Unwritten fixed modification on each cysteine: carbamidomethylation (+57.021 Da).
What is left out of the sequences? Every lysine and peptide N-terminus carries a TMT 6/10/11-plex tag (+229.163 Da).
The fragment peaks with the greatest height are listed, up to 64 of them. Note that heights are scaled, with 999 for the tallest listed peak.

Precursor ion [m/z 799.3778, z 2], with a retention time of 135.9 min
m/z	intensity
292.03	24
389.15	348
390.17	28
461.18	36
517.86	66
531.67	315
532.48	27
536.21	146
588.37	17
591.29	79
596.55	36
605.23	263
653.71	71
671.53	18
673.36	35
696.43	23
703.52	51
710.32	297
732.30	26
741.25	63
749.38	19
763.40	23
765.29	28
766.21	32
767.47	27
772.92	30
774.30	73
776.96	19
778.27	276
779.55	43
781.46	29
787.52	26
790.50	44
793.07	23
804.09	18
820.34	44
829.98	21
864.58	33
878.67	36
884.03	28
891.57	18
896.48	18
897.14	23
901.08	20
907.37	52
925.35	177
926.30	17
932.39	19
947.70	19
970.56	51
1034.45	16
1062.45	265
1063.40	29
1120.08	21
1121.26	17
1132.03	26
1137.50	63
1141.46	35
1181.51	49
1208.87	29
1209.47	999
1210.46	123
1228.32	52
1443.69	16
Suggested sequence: CAPGYFHFPLC (confident)
Calculated monoisotopic mass: 1596.7420 Da; Precursor mass error: -0.6 ppm; Explained intensity: 73%; Bonds covered: 8 of 10; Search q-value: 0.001; Peptide ends: one end was not made by the enzyme
Peak annotations: y2 = 292.03 | y3 = 389.15 | b1 = 390.17 | b2 = 461.18 | b7 2+ = 531.67 | y4 = 536.21 | b8 2+ or y10 2+ = 605.23 | y5 = 673.36 | b10 2+ = 710.32 | b5 = 778.27 | parent-H2O 2+ = 790.50 | y6 = 820.34 | b6-H2O = 907.37 | b6 = 925.35 | b6 isotope = 926.30 | b7 = 1062.45 | b7 isotope = 1063.40 | y9 = 1137.50 | a8 = 1181.51 | b8 = 1209.47 | b8 isotope = 1210.46

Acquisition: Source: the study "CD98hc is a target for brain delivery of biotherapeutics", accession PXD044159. Source organism: Homo sapiens. Brain capillaries lysed in DDM buffer, sonicated, reduced/alkylated, TCA-precipitated, LysC/trypsin digested, TMT 10-plex labelled, pooled, high-pH reversed-phase fractionated into 8 fractions; LC-MS2/MS3 on Orbitrap Fusion. The proteins were cleaved with trypsin. How were the spectra acquired? On Orbitrap Fusion, using CID. MS2 resolution: low (0.5 m/z tolerance).